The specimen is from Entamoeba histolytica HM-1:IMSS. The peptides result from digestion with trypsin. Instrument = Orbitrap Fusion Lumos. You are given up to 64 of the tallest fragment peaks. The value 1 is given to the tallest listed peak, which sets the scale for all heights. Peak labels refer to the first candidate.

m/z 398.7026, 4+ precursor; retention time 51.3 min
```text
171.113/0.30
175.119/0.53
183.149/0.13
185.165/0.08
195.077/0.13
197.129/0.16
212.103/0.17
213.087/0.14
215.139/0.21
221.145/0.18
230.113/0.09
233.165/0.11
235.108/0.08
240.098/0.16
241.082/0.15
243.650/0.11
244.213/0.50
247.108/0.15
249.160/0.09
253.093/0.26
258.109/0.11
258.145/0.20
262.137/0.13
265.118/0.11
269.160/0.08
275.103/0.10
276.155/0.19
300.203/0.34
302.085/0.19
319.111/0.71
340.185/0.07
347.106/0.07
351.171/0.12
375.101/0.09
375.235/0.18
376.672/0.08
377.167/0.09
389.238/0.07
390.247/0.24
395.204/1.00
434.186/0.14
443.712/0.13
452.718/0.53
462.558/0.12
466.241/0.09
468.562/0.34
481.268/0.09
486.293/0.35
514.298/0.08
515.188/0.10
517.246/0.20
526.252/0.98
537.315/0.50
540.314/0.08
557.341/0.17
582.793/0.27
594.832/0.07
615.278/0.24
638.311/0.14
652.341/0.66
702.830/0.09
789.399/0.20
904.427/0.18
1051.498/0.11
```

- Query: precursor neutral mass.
  1590.781 Da. Working: subtract the proton mass 1.00728 from the m/z, then multiply by 4.

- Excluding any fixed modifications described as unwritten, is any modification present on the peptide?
  The answer is no.

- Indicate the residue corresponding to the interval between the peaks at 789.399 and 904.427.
  Observed 115.028, residue mass 115.027, matched to aspartate (D).

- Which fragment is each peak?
  175.119  y1 +R
390.247  y3 +SK
537.315  y4 +F
269.160  y4^2
652.341  y5 +D
789.399  y6 +H
395.204  y6^2
904.427  y7 +D
452.718  y7^2
1051.498  y8 +F
526.252  y8^2
351.171  y8^3
582.793  y9^2 +I
171.113  b2 +AV
443.712  y7-H2O^2
517.246  y8-H2O^2
638.311  y10-H2O^2
702.830  y11-NH3^2
230.113  int QE-CO
235.108  int FS
240.098  int QE-H2O
253.093  int DH
258.109  int QE
515.188  int FDHD

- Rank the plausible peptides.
  AVQEIFDHDFSKR
ID confidence: 0.99
Also possible: none in contention

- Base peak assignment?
  The peak at m/z 395.204 is y6^2: the last 6 residues (HDFSKR), charge 2+.